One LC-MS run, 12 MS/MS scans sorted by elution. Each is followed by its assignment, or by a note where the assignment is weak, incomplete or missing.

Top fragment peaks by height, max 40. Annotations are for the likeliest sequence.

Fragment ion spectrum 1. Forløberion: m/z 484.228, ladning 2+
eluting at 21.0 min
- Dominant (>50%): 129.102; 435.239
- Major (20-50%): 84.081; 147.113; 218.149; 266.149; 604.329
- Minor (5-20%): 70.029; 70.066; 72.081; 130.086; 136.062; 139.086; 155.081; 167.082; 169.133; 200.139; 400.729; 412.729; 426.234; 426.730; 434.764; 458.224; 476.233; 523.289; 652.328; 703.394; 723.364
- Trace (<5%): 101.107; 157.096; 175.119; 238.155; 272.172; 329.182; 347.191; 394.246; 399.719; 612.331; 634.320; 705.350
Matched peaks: 147.113: y1 +K; 218.149: y2 +A; 347.191: y3 +E; 476.233: y4 +E; 604.329: y5 +K; 703.394: y6 +V; 400.729: y7++ +P; 129.102: y1-H2O; 130.086: y1-NH3; 200.139: y2-H2O; 329.182: y3-H2O; 458.224: y4-H2O; 167.082: b2-H3PO4; 266.149: b3-H3PO4; 394.246: b4-H3PO4; 523.289: b5-H3PO4; 652.328: b6-H3PO4; 723.364: b7-H3PO4; 435.239: parent-H3PO4++; 70.066: immonium P; 72.081: immonium V; 84.081: immonium K-NH3; 101.107: immonium K
Proposed sequence: S[Phospho]PVKEEAK
Probability: 99%
Share of listed intensity explained: 80%

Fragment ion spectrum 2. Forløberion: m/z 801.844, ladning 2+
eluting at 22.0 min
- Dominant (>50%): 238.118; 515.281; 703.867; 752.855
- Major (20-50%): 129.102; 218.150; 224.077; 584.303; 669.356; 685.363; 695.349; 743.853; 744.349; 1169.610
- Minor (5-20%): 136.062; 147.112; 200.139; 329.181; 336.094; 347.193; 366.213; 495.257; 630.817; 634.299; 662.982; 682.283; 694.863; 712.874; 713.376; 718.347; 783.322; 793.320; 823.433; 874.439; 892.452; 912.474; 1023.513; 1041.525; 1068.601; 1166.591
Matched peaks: 147.112: y1 +K; 218.150: y2 +A; 347.193: y3 +E; 515.281: y5 +PA; 682.283: y6 +S[Phospho]; 634.299: y11++; 718.347: y13++ +PA; 336.094: b3 +S[Phospho]PA; 793.320: b7; 129.102: y1-H2O; 200.139: y2-H2O; 329.181: y3-H2O; 584.303: y6-H3PO4; 912.474: y9-H3PO4; 1041.525: y10-H3PO4; 1169.610: y11-H3PO4; 669.356: y13-H3PO4++; 238.118: b3-H3PO4; 366.213: b4-H3PO4; 495.257: b5-H3PO4; 823.433: b8-H3PO4; 752.855: parent-H3PO4++
Proposed sequence: S[Phospho]PAKEEAKS[Phospho]PAEAK
Probability: 99%
Share of listed intensity explained: 60%

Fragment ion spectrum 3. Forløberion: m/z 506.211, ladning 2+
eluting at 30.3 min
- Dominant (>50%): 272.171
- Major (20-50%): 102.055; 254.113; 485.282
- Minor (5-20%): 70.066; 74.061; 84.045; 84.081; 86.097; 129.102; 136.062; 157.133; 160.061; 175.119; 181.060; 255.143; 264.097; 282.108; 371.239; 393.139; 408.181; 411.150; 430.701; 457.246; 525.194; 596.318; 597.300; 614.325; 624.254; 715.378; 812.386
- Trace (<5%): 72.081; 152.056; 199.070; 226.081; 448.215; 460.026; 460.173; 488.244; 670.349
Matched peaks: 175.119: y1 +R; 272.171: y2 +P; 371.239: y3 +V; 485.282: y4 +N; 614.325: y5 +E; 715.378: y6 +T; 255.143: y2-NH3; 596.318: y5-H2O; 597.300: y5-NH3; 199.070: b2-H3PO4; 102.055: a1; 70.066: immonium P; 72.081: immonium V; 74.061: immonium T; 84.045: immonium E-H2O
Proposed sequence: ES[Phospho]TENVPR
Probability: 98%
Share of listed intensity explained: 56%

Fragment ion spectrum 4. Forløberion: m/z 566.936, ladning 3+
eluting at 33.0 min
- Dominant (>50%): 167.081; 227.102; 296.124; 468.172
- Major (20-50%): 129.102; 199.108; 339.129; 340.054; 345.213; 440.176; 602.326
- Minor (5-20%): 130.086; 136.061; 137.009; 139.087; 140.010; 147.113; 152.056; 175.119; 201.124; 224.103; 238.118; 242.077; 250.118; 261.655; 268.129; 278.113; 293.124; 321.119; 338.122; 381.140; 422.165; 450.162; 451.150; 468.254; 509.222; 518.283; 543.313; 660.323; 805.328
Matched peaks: 147.113: y1 +K; 345.213: y3 +PT; 543.313: y5 +PT; 129.102: y1-H2O; 130.086: y1-NH3; 199.108: b2-NH3
Proposed sequence: KSVSSPTSSNT[Phospho]PTPTK
Probability: 20%
Lower-ranked matches: KSVSS[Phospho]PTSSNTPTPTK (15%); KSVSSPTS[Phospho]SNTPTPTK (5%); KSVSSPTSS[Phospho]NTPTPTK (5%)
The fragments leave the site open.

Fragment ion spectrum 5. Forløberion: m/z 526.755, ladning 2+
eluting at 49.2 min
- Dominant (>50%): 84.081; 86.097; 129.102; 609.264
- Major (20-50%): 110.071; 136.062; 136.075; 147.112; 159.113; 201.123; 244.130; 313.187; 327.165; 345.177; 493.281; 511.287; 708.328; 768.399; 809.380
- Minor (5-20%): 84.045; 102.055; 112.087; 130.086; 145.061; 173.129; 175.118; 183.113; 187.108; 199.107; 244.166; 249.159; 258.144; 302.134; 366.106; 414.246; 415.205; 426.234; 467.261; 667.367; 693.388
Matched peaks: 147.112: y1 +K; 244.166: y2 +P; 609.264: y5 +PTS[Phospho]; 708.328: y6 +V; 809.380: y7 +T; 145.061: b2 +SG; 244.130: b3 +V; 345.177: b4 +T; 129.102: y1-H2O; 130.086: y1-NH3; 313.187: y3-H3PO4; 511.287: y5-H3PO4; 327.165: b4-H2O; 426.234: b5-H2O; 258.144: internal GVT; 366.106: internal PTS[Phospho]; 84.081: immonium K-NH3
Proposed sequence: SGVTVPTS[Phospho]PK
Probability: 95%
Share of listed intensity explained: 55%

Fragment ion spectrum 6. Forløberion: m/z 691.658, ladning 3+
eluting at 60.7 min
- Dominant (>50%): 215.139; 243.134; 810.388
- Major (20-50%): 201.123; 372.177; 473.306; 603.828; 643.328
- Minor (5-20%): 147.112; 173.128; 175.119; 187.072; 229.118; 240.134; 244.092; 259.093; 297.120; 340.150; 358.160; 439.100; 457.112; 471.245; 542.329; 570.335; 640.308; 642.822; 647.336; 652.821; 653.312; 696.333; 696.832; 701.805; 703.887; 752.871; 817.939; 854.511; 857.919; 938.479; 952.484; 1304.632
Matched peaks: 147.112: y1 +K; 473.306: y4 +PTK; 640.308: y5 +S[Phospho]; 952.484: y8 +PSK; 701.805: y12++; 243.134: b2 +IE; 372.177: b3 +E; 471.245: b4 +V; 542.329: y5-H3PO4; 854.511: y8-H3PO4; 1304.632: y12-H3PO4; 652.821: y12-H3PO4++; 696.333: y13-H3PO4++; 752.871: y14-H3PO4++; 215.139: a2; 173.128: internal LS-CO; 187.072: internal EG; 201.123: internal LS; 229.118: internal EV; 259.093: internal EE; 340.150: internal EEV-H2O; 358.160: internal EEV; 696.832: y13-H3PO4++ M+1
Proposed sequence: IEEVLSPEGS[Phospho]PSKS[Phospho]PTKK
Probability: 98%
Share of listed intensity explained: 62%

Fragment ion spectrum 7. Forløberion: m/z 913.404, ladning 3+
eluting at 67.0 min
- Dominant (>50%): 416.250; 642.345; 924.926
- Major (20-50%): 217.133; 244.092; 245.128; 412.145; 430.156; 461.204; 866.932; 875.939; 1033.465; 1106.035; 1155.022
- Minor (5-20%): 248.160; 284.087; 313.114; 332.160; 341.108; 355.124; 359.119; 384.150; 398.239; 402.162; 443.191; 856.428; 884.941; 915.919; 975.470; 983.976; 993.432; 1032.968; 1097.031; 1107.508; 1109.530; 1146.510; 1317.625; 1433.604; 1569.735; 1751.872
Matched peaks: 248.160: y2 +TK; 416.250: y4 +PA; 642.345: y6 +PE; 993.432: y9 +PSS[Phospho]; 924.926: y17++; 1032.968: y19++ +SE; 1155.022: y21++ +PF; 244.092: b3 +GEG; 359.119: b4 +D; 430.156: b5 +A; 398.239: y4-H2O; 875.939: y17-H3PO4++; 915.919: y17-H2O++; 983.976: y19-H3PO4++; 1106.035: y21-H3PO4++; 1146.510: y21-NH3++; 341.108: b4-H2O; 412.145: b5-H2O; 402.162: a5; 217.133: internal PF-CO; 245.128: internal PF; 332.160: internal PFS; 461.204: internal PFSE; 1033.465: y19++ M+1
Proposed sequence: GEGDAPFSEPGTTNTQRPSS[Phospho]PEPATK
Probability: 70%
Lower-ranked matches: GEGDAPFSEPGTTNTQRPS[Phospho]SPEPATK (15%)
The fragments leave the site open.

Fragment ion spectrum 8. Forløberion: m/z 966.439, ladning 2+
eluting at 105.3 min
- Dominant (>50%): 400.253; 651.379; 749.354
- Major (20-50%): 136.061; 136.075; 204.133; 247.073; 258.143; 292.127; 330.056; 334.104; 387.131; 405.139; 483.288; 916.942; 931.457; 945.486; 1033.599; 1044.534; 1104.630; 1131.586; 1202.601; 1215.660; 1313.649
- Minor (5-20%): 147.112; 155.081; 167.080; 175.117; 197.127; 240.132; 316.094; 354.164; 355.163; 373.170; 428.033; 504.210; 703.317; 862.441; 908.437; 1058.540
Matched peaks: 147.112: y1 +K; 204.133: y2 +G; 400.253: y4 +PV; 749.354: y7 +PAT[Phospho]; 862.441: y8 +L; 247.073: b2 +MD; 334.104: b3 +S; 405.139: b4 +A; 504.210: b5 +V; 483.288: y5-H3PO4; 651.379: y7-H3PO4; 931.457: y9-H3PO4; 1044.534: y10-H3PO4; 1202.601: y12-H3PO4; 316.094: b3-H2O; 387.131: b4-H2O; 197.127: internal PV; 240.132: internal SAV-H2O; 258.143: internal SAV; 373.170: internal DSAV
Proposed sequence: MDSAVQASLS[Phospho]LPAT[Phospho]PVGK
Probability: 80%
Lower-ranked matches: MDSAVQAS[Phospho]LSLPAT[Phospho]PVGK (10%)
The fragments leave the site open.

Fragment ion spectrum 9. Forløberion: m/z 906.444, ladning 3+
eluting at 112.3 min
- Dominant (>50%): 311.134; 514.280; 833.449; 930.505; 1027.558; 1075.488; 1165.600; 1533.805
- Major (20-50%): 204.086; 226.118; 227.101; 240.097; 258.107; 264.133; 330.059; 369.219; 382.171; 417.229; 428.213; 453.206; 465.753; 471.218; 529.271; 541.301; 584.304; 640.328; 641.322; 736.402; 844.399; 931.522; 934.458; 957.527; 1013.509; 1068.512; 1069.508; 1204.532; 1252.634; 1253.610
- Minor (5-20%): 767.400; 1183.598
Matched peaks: 736.402: y6; 833.449: y7 +P; 417.229: y7++; 930.505: y8 +P; 465.753: y8++; 1027.558: y9 +P; 514.280: y9++; 258.107: b2 +EQ; 471.218: b5 +AAA; 584.304: b6 +L; 641.322: b7 +G; 1068.512: b12; 1165.600: b13 +P; 1183.598: y11-H3PO4; 240.097: b2-H2O; 311.134: b3-H2O; 382.171: b4-H2O; 453.206: b5-H2O; 226.118: internal GPA; 428.213: internal PASAT; 1069.508: b12 M+1
Proposed sequence: EQAAALGPASATPALSSS[Phospho]PPPPSTLYR
Probability: 50%
Lower-ranked matches: EQAAALGPASATPALSS[Phospho]SPPPPSTLYR (25%); EQAAALGPASATPALS[Phospho]SSPPPPSTLYR (15%)
The fragments leave the site open.

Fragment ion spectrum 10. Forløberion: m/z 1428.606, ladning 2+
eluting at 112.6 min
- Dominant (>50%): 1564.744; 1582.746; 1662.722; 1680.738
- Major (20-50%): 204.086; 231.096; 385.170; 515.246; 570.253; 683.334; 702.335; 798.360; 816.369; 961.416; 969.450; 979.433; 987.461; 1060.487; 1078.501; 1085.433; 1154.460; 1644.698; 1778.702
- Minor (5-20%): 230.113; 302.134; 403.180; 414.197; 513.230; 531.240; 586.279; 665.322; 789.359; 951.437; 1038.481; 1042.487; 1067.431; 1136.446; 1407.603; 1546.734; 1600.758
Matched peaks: 1085.433: y9; 1778.702: y16; 231.096: b2 +TE; 302.134: b3 +A; 403.180: b4 +T; 531.240: b5 +Q; 816.369: b8 +GLD; 979.433: b9 +Y; 1078.501: b10 +V; 789.359: y7-H3PO4; 987.461: y9-H3PO4; 1067.431: y9-H2O; 1154.460: y10-H3PO4; 1680.738: y16-H3PO4; 385.170: b4-H2O; 513.230: b5-H2O; 570.253: b6-H2O; 683.334: b7-H2O; 798.360: b8-H2O; 961.416: b9-H2O; 1060.487: b10-H2O; 951.437: a9; 230.113: internal TQ; 414.197: internal QGLD
Proposed sequence: TEATQGLDYVPSAGTIS[Phospho]PTSS[Phospho]LEEDK
Probability: 70%
Lower-ranked matches: TEATQGLDYVPSAGTIS[Phospho]PTS[Phospho]SLEEDK (10%)
The fragments leave the site open.

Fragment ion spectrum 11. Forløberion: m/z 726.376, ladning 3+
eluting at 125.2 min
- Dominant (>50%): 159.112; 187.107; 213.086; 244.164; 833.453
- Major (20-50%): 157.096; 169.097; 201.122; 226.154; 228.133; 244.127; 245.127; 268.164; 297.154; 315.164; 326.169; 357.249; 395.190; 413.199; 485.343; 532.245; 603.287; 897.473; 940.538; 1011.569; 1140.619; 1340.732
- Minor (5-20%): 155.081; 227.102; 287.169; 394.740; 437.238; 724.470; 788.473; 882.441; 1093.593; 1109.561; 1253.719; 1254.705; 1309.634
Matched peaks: 244.164: y2 +PK; 357.249: y3 +L; 485.343: y4 +K; 1109.561: y10; 882.441: y16++; 187.107: b2 +VS; 226.154: y2-H2O; 724.470: y7-H3PO4; 940.538: y9-H3PO4; 1011.569: y10-H3PO4; 1140.619: y11-H3PO4; 1253.719: y12-H3PO4; 1340.732: y13-H3PO4; 833.453: y16-H3PO4++; 897.473: y18-H3PO4++; 169.097: b2-H2O; 268.164: b3-H2O; 159.112: a2; 157.096: internal VG; 201.122: internal LS; 213.086: internal PD; 228.133: internal VGA; 244.127: internal SVG; 315.164: internal SVGA; 326.169: internal PDL; 413.199: internal PDLS
Proposed sequence: VSVGAPDLSLEASEGS[Phospho]IKLPK
Probability: 95%
Lower-ranked matches: VSVGAPDLSLEAS[Phospho]EGSIKLPK (5%)
The fragments leave the site open.
Share of listed intensity explained: 79%

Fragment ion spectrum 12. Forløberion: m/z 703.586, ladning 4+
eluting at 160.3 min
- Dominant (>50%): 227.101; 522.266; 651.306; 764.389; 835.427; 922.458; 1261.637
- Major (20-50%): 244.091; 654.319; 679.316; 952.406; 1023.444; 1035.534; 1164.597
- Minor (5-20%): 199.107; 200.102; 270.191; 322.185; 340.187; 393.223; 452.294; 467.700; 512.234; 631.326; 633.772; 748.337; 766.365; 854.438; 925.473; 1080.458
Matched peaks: 322.185: y2 +FR; 393.223: y3 +A; 522.266: y4 +E; 651.306: y5 +E; 764.389: y6 +L; 835.427: y7 +A; 922.458: y8 +S; 1035.534: y9 +L; 1164.597: y10 +E; 1261.637: y11 +P; 631.326: y11++; 270.191: b2 +RL; 679.316: b5 +S[Phospho]LE; 952.406: b8 +SEG; 1023.444: b9 +A; 512.234: b9++; 1080.458: b10 +G; 633.772: b12++ +EG; 452.294: b4-H3PO4; 748.337: b6-H2O; 854.438: b8-H3PO4; 467.700: b8-H2O++; 925.473: b9-H3PO4; 199.107: internal PE-CO; 200.102: internal GAA; 227.101: internal PE; 244.091: internal GEG; 340.187: internal PEL
Proposed sequence: RLS[Phospho]LESEGAGEGAAAAPELSALEEAFR
Probability: 98%
Share of listed intensity explained: 95%

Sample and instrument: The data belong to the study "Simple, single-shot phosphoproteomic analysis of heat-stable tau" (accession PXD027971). The study's record names Macaca mulatta and Rattus norvegicus. The sample: material: dorsolateral prefrontal cortex; time: 28.6 years of age; age group: aged; extract: heat-stable fraction, TiO2 phosphopeptide enrichment. The proteins were cleaved with trypsin. Data acquired on Q Exactive.